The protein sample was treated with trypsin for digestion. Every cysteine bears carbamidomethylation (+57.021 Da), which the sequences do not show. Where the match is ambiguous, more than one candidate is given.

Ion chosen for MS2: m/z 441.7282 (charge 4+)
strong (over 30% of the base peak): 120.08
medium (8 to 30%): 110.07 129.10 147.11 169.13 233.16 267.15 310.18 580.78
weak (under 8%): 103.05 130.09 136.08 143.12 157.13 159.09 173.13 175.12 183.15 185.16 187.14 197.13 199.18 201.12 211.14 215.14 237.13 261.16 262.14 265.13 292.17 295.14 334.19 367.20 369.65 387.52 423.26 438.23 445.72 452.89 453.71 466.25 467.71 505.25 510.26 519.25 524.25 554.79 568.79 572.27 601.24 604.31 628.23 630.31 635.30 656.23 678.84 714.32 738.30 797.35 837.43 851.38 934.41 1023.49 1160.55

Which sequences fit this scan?
FFLPVHGEYNHIYK
Match probability: 0.99

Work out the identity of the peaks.
110.07 [H immonium]; 120.08 [F immonium]; 129.10 [y1-H2O]; 130.09 [y1-NH3]; 136.08 [Y immonium]; 147.11 [y1]; 169.13 [PV-CO internal]; 183.15 [LP-CO internal]; 197.13 [PV internal]; 211.14 [LP internal]; 233.16 [FL-CO internal]; 237.13 [VH internal]; 261.16 [FL internal]; 267.15 [a2]; 292.17 [y2-H2O]; 295.14 [b2]; 310.18 [y2]; 334.19 [PVH internal]; 387.52 [y9³⁺]; 423.26 [y3]; 452.89 [y11³⁺]; 572.27 [y9-NH3²⁺]; 580.78 [y9²⁺]; 630.31 [y10²⁺]; 678.84 [y11²⁺]; 837.43 [y6]; 1023.49 [y8]; 1160.55 [y9]

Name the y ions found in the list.
y1, y2, y3, y6, y8, y9, y10 and y11.

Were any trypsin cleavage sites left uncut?
No.

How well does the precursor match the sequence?
The mass error is +0.3 ppm, as the calculated m/z is 441.7281.

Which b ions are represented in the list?
b2.